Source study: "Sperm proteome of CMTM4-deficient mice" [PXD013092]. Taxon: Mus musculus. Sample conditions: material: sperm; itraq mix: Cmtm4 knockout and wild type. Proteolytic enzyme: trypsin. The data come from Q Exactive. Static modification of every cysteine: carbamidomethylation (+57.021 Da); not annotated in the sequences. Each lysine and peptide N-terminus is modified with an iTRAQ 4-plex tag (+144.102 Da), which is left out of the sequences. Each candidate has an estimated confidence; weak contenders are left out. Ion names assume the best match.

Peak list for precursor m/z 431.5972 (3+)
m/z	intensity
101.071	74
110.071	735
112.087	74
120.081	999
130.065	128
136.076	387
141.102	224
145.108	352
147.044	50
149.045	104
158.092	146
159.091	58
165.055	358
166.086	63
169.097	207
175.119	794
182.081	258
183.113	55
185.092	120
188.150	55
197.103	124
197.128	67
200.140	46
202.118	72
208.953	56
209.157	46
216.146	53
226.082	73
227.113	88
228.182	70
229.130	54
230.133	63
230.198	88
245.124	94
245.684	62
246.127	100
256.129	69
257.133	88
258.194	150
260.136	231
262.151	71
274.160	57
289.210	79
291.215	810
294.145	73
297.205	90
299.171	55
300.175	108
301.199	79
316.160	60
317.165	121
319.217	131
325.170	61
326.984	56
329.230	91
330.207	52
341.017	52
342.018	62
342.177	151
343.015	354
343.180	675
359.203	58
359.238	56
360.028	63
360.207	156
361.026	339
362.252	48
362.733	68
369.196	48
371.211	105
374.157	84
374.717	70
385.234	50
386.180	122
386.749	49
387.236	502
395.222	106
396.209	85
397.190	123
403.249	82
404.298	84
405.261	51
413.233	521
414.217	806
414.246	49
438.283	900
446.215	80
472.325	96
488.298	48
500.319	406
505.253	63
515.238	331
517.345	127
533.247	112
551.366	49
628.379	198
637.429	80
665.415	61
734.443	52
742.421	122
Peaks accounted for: y1 +K = 291.215 | y2 +F = 438.283 | y3 +I = 551.366 | y4 +N = 665.415 | b1 +I = 258.194 | b2 +E = 387.236 | b3 +I = 500.319 | b4 +Q = 628.379 | b5 +N = 742.421 | a1 = 230.198 | a2 = 359.238 | a3 = 472.325 | immonium Q = 101.071 | immonium F = 120.081 | tag ion = 145.108
What it could be:
1. IEIQNIFK (prob. 0.99)
Modified residues: only the fixed ones | Chemical formula: C55[13C]6H101N13[15N]2O15 | Theoretical neutral mass: 1291.7744 Da | Error: -3.5 ppm | Intensity explained: 29% | Cleavages seen: 7 of 7 | Protein match: BAG family molecular chaperone regulator 5 (Bag5, Q8CI32) | Location: 92-99 | Measured neutral mass: 1291.770 Da | Order not fixed by the main ion series: none